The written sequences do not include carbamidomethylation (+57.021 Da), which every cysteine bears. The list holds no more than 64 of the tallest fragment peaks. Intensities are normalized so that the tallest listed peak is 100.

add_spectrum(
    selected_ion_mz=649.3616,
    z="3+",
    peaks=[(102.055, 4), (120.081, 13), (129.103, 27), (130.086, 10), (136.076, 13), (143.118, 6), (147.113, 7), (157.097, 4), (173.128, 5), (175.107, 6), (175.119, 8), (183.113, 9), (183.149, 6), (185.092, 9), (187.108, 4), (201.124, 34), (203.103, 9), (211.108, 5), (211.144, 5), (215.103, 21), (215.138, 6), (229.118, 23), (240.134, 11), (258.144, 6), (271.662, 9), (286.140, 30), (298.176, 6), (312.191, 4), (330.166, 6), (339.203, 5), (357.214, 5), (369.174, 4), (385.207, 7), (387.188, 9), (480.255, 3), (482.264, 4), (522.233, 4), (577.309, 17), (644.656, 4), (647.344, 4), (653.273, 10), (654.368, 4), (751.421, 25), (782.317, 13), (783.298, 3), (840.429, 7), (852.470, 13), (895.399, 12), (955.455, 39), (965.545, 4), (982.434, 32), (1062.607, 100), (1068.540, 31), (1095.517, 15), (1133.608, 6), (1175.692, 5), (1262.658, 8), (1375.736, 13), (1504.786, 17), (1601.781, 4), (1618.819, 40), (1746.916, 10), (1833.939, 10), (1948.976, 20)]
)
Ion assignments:
mz,ion
175.119,y1
654.368,y6
751.421,y7
852.470,y8
965.545,y9
1062.607,y10
1175.692,y11
215.103,b2
286.140,b3
385.207,b4
187.108,a2
258.144,a3
357.214,a4
312.191,int. PIT
330.166,int. TVE
387.188,int. GTVE
577.309,int. PHTVAA
102.055,imm. E
First choice: VDAVGTVEIPITPHTVAAR 0.99
Modifications: none | Chemical formula: C86H144N24O27 | Theoretical neutral mass: 1945.0633 Da | Precursor error: -0.2 ppm | Explained intensity: 33% | Bonds covered: 10 of 18 | Protein: Uncharacterized protein (Tb09.160.0720, Q38FW7) | Precursor neutral mass: 1945.063 Da | Residues whose order the peaks leave open: V1-D2, G5-E8, H14-A18

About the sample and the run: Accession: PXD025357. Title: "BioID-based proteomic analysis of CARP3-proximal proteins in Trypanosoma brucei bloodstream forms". The biological material was derived from Trypanosoma brucei. BioID streptavidin enrichment; short SDS-PAGE single band, reduction, alkylation, in-gel trypsin digest; nanoLC C18 108 min gradient on Q Exactive, positive mode, top-12 data-dependent HCD. Sample details: material: cells; time: bloodstream form. The peptides come from proteins digested with trypsin. Measurements were performed with Q Exactive as the instrument. The software merged each recognised isotope cluster into one peak at charge 1.